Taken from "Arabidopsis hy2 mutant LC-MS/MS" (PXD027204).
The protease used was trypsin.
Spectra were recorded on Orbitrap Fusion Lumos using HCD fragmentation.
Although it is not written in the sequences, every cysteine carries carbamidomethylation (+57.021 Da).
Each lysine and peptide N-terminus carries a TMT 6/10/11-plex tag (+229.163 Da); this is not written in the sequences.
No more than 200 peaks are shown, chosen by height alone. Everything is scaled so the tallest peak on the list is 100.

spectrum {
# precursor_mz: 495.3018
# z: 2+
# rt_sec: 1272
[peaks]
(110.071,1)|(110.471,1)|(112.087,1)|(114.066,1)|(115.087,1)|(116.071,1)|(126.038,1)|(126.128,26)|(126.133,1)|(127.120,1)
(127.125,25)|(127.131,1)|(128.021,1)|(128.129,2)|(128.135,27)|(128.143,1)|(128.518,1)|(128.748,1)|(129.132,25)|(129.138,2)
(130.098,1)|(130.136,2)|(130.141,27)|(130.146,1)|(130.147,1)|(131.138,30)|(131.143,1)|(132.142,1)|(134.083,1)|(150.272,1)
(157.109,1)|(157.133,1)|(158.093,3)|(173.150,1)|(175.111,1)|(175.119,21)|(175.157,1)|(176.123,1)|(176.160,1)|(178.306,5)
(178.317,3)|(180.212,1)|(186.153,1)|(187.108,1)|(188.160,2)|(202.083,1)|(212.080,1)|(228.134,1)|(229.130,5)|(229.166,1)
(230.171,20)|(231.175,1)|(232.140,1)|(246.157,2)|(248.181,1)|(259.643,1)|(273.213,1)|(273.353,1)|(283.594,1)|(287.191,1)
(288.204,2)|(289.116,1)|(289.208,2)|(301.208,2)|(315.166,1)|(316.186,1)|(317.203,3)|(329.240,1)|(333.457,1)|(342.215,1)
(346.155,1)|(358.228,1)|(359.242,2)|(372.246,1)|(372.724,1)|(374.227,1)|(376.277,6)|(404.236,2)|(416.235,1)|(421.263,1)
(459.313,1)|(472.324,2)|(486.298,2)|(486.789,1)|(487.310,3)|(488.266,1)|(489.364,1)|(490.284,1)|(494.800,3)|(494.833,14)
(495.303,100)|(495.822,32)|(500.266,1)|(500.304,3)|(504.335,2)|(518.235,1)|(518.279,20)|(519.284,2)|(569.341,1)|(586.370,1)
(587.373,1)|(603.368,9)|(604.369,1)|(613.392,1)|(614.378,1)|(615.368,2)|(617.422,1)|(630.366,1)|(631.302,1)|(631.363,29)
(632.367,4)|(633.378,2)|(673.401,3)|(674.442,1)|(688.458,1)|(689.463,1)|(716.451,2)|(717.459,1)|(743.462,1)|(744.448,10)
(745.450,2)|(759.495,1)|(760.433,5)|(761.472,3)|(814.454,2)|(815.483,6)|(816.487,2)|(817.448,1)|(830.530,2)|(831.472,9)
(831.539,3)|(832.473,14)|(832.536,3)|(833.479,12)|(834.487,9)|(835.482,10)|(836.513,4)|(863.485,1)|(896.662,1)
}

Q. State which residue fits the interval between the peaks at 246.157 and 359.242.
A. The step is 113.085; leucine or isoleucine (L/I) has residue mass 113.084 and matches it.

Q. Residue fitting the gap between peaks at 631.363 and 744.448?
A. For a gap of 113.085, the match is leucine or isoleucine (L/I), with residue mass 113.084.

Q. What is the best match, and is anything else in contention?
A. SSNLIAR
How sure: 90%
Runners-up: SSNILAR (5%)
I/L variants: identical fragment masses.

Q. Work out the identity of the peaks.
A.
112.087	imm. R-NH3
126.128	reporter
126.133	reporter
127.120	reporter
127.125	reporter
127.131	reporter
128.129	reporter
128.135	reporter
128.143	reporter
129.132	reporter
129.138	reporter
130.136	reporter
130.141	reporter
130.146	reporter
130.147	reporter
131.138	reporter
131.143	reporter
132.142	reporter M+1
157.109	y1-H2O
158.093	y1-NH3
175.119	y1
176.123	y1 M+1
202.083	int. SN
228.134	int. NL
229.130	y2-NH3
230.171	tag ion
231.175	tag ion M+1
246.157	y2
315.166	int. SNL
317.203	b1
342.215	y3-NH3
359.242	y3
404.236	b2
472.324	y4
486.298	prec-H2O²⁺
486.789	prec-NH3²⁺
490.284	a3
495.303	prec²⁺
500.266	b3-H2O
518.279	b3
519.284	b3 M+1
569.341	y5-NH3
586.370	y5
587.373	y5 M+1
603.368	a4
604.369	a4 M+1
631.363	b4
632.367	b4 M+1
673.401	y6
716.451	a5
717.459	a5 M+1
744.448	b5
745.450	b5 M+1
815.483	b6
816.487	b6 M+1

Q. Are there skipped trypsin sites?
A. No missed cleavages.